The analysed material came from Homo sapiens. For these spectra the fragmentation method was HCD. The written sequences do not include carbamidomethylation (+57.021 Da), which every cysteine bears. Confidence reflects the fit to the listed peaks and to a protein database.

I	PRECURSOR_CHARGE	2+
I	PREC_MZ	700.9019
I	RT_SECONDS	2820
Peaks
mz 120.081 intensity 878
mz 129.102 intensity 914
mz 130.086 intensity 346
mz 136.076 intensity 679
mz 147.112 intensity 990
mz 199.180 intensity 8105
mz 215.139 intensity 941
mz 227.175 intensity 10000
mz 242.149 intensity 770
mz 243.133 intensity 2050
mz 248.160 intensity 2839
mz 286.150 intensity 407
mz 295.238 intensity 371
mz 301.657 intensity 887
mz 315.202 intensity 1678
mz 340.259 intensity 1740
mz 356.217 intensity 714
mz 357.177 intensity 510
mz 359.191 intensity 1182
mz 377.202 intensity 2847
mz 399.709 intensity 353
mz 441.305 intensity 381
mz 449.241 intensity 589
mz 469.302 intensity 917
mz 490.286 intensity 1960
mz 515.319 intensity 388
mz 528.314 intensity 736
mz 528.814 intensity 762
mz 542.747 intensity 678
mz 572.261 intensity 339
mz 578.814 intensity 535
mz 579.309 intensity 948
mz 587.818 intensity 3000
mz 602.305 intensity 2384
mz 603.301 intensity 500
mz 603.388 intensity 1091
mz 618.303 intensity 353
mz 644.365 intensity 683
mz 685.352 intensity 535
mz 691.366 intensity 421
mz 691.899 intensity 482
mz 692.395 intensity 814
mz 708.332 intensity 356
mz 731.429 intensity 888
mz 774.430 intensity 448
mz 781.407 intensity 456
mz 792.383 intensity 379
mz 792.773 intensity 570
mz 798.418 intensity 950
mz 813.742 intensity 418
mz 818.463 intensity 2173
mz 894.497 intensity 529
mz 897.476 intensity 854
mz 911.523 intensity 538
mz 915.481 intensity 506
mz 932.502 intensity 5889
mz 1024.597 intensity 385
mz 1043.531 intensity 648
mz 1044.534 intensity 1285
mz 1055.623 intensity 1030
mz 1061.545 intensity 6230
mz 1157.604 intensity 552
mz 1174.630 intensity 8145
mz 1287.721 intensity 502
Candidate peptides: {"LLLENSQLLETK": "99%"}
Mods: none
Molecular formula: C62H109N15O21
Theoretical neutral mass: 1399.7922 Da
Precursor error: -2.1 ppm
Residues the ladder does not order: Q7-L8
Marked peaks: y(1)-18 at 129.102; y(1)-17 at 130.086; y(1) at 147.112; a(2) at 199.180; internal LE-28 at 215.139; b(2) at 227.175; internal QL at 242.149; internal LE at 243.133; y(2) at 248.160; b(3) at 340.259; internal LLE at 356.217; internal LEN at 357.177; y(3)-18 at 359.191; y(3) at 377.202; a(4) at 441.305; b(4) at 469.302; y(4) at 490.286; y(10)-18^2 at 578.814; y(10)-17^2 at 579.309; y(10)^2 at 587.818; y(11)^2 at 644.365; parent-18^2 at 691.899; parent-17^2 at 692.395; y(6) at 731.429; b(7)-17 at 781.407; y(7) at 818.463; b(8)-17 at 894.497; b(8) at 911.523; y(8)-17 at 915.481; y(8) at 932.502; b(9) at 1024.597; y(9)-18 at 1043.531; y(9) at 1061.545; y(10)-17 at 1157.604; y(10) at 1174.630; y(11) at 1287.721